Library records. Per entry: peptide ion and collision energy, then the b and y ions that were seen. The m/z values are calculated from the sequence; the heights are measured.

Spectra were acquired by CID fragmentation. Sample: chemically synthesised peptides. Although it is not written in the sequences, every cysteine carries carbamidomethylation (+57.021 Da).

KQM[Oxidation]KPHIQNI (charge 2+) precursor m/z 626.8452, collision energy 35
246.1448:8% = y2
257.1608:6% = b2
361.2032:2% = y6++
374.2034:17% = y3
383.7051:3% = b6++
404.1962:10% = b3
425.2507:4% = y7++
440.2471:9% = b7++
487.2875:19% = y4
498.7684:3% = y8++
504.2764:62% = b8++
532.2912:69% = b4
561.2979:87% = b9++
562.7977:57% = y9++
721.3992:100% = y6
766.4028:29% = b6
849.4941:18% = y7
879.4869:63% = b7
996.5295:29% = y8
1007.5455:10% = b8
1124.5881:9% = y9

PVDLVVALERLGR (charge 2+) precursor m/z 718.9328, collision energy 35
232.1404:1% = y2
312.1554:23% = b3
345.2245:10% = y3
372.2298:1% = y6++
407.7483:2% = y7++
425.2395:16% = b4
457.2825:5% = y8++
501.3256:13% = y4
506.8167:3% = y9++
524.3079:11% = b5
546.8242:1% = b10++
563.3588:100% = y10++
603.3663:2% = b11++
620.8723:14% = y11++
623.3763:6% = b6
630.3682:5% = y5
670.4064:4% = y12++
694.4134:5% = b7
743.4523:4% = y6
807.4974:2% = b8
814.4894:11% = y7
913.5578:12% = y8
936.5400:3% = b9
1012.6262:4% = y9
1092.6411:8% = b10
1125.7102:1% = y10
1205.7252:5% = b11
1240.7372:2% = y11
1262.7467:7% = b12
1339.8057:1% = y12

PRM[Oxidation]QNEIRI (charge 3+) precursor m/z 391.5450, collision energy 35
132.1019:5% = y1
201.1019:24% = b3++
201.1472:24% = y3++
254.1611:18% = b2
265.1312:16% = b4++
288.2030:33% = y2
322.1527:40% = b5++
322.6899:40% = y5++
401.1966:89% = b3
401.2871:89% = y3
443.2160:3% = b7++
460.2369:15% = y7++
521.2665:15% = b8++
529.2551:12% = b4
530.3297:100% = y4
538.2875:18% = y8++
643.2980:2% = b5
644.3726:13% = y5
772.3406:3% = b6
772.4312:3% = y6
885.4247:1% = b7